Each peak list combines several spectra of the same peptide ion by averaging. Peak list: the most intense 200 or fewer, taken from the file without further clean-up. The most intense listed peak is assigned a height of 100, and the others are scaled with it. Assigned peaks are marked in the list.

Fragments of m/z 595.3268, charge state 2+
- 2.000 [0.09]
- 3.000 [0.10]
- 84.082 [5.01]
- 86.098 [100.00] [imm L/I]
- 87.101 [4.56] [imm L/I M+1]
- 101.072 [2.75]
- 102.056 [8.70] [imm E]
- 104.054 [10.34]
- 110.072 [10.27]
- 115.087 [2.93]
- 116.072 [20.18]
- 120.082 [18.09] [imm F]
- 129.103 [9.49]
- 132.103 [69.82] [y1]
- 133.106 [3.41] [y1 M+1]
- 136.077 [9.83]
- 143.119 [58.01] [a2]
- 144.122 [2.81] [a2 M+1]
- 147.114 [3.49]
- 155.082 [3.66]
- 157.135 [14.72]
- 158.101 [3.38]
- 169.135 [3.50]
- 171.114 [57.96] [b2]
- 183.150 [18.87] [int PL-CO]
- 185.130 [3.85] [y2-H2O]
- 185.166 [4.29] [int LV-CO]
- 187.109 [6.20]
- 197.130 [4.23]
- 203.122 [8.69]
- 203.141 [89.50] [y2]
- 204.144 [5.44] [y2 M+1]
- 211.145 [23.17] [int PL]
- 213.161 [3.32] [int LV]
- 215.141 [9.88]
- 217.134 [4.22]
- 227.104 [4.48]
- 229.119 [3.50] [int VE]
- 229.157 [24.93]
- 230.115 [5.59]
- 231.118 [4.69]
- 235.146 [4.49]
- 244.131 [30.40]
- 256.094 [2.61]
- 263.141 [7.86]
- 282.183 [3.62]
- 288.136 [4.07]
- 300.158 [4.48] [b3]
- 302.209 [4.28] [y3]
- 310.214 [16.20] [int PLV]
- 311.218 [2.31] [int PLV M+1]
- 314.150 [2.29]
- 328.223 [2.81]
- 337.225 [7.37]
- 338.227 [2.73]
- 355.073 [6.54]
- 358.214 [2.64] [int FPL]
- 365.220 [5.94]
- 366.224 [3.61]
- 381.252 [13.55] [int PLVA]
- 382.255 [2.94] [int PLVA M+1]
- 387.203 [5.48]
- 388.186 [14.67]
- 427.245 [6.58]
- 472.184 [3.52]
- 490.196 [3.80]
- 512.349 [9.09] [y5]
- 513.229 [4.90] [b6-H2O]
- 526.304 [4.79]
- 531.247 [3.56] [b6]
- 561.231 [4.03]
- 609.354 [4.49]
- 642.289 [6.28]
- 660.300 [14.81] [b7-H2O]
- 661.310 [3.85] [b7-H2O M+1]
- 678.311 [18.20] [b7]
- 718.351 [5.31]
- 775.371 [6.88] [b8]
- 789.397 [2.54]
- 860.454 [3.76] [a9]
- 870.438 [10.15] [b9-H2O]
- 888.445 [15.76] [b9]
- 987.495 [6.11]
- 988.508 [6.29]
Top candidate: AVEGSSFPLVAL
Probability: 99%
PTMs: none
Theoretical neutral mass: 1188.6390 Da
Matched intensity: 65%
Residues the ladder does not order: A1-V2, G4-S6

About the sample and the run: Species of origin: Escherichia coli. Fragmented by HCD.